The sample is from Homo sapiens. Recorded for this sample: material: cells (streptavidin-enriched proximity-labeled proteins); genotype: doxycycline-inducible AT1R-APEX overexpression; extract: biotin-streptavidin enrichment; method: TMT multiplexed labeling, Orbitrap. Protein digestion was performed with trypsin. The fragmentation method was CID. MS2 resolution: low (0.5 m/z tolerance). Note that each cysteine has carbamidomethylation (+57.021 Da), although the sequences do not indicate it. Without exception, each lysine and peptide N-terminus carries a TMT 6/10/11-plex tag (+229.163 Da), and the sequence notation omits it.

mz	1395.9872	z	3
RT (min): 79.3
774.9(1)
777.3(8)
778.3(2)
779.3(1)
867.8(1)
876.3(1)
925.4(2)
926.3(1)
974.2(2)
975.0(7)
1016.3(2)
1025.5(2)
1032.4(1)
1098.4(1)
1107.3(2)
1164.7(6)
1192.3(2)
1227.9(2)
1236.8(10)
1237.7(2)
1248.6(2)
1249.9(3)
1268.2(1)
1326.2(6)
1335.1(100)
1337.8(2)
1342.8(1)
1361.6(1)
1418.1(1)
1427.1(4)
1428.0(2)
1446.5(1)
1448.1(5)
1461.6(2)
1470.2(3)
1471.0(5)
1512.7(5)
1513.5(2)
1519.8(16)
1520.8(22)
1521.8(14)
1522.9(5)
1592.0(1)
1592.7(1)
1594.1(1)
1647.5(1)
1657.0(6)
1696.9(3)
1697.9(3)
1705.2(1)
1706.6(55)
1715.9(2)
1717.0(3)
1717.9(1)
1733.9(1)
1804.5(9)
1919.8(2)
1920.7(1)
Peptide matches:
#1 VEYTPYEEGLHSVDVTYDGSPVPSSPFQVPVTEGCD (0.90)
Modified residues: only the fixed ones
Precursor error: +3.5 ppm
Intensity explained: 8%
Protein's organism: Homo sapiens
Precursor neutral mass: 4184.940 Da
Termini: one end was not made by the enzyme
Assignments:
mz,ion
777.3,y7
778.3,y7 isotope
1519.8,y14